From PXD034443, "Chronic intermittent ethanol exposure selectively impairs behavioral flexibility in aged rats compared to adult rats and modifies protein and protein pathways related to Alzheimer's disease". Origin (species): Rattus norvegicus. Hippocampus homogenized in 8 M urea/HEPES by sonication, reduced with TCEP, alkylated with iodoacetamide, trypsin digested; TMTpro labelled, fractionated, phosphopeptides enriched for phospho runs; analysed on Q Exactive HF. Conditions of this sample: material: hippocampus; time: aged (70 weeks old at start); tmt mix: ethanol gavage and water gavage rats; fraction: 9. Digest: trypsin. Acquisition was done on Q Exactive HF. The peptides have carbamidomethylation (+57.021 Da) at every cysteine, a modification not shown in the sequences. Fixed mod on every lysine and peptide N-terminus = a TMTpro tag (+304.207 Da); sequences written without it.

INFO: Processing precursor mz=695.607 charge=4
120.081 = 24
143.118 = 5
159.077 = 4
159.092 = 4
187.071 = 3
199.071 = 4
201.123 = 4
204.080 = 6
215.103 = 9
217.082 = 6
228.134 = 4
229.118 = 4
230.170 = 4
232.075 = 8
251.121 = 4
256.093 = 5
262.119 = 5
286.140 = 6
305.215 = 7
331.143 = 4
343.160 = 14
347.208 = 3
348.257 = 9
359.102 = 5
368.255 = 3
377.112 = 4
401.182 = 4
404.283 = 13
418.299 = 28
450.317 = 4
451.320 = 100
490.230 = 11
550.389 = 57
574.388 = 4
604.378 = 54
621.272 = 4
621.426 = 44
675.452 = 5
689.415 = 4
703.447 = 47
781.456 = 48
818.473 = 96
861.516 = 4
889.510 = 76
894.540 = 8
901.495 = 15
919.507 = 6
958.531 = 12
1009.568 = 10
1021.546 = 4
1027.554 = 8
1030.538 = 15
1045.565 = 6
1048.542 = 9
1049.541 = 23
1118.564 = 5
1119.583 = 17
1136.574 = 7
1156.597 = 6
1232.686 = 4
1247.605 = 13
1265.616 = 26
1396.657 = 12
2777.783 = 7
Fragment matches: 451.320 y1, 550.389 y2, 621.426 y3, 781.456 y4, 894.540 y5, 1009.568 y6, 418.299 b1, 604.378 b2, 703.447 b3, 818.473 b4, 889.510 b5, 1049.541 b6, 1136.574 b7, 1265.616 b8, 1396.657 b9, 1118.564 b7-H2O, 1247.605 b8-H2O, 675.452 a3, 861.516 a5, 1021.546 a6, 159.077 internal-DA-CO, 187.071 internal-DA, 199.071 internal-SE-H2O, 201.123 internal-LD-CO, 204.080 internal-AC-CO, 215.103 internal-VD, 217.082 internal-SE, 228.134 internal-GGL, 229.118 internal-LD, 232.075 internal-AC, 262.119 internal-FGG, 286.140 internal-VDA, 331.143 internal-CAV, 343.160 internal-GGLD, 359.102 internal-CSE-H2O, 377.112 internal-CSE, 401.182 internal-WVD, 120.081 imm(F), 159.092 imm(W), 305.215 cleaved tag
Best hit: LWVDACSEMFGGLDICAVK - confident
PTMs: only the fixed ones
Elemental formula: C111[13C]14H197N25[15N]4O35S3
Calculated monoisotopic mass: 2778.4040 Da
Intensity explained: 82%
Cleavages seen: 15 of 18
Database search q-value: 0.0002
Protein's organism: Rattus norvegicus
Precursor neutral mass: 2778.399 Da